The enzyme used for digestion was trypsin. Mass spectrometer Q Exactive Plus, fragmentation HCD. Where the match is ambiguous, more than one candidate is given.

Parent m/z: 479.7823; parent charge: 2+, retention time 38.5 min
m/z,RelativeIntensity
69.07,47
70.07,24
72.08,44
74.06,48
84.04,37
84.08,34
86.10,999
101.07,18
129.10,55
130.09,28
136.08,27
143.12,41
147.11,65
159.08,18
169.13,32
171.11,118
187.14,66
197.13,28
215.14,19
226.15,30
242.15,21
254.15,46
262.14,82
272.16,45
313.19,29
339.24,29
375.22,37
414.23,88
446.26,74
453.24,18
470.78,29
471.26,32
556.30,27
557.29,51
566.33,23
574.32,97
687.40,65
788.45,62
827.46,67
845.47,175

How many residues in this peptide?
9 residues long.

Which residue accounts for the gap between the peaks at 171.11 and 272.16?
The difference is 101.05, which corresponds to threonine (T), residue mass 101.05.

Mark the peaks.
Imm-T = 74.06; Imm-Q-NH3 = 84.04; Imm-K-NH3 = 84.08; Imm-L/I = 86.10; Imm-Q = 101.07; y1-H2O = 129.10; y1-NH3 = 130.09; a2 = 143.12; y1 = 147.11; int GT = 159.08; b2 = 171.11; int TI-CO = 187.14; int TI-H2O = 197.13; int TI = 215.14; int IQ = 242.15; b3-H2O = 254.15; y2 = 262.14; b3 = 272.16; int IQA = 313.19; y3 = 375.22; y8-H2O++ = 414.23; y4 = 446.26; prec-H2O++ = 470.78; y5-H2O = 556.30; y5-NH3 = 557.29; b6-H2O = 566.33; y5 = 574.32; y6 = 687.40; y7 = 788.45; y8-H2O = 827.46; y8 = 845.47

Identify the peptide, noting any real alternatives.
1) IGTIQAIDK - almost certain, 99%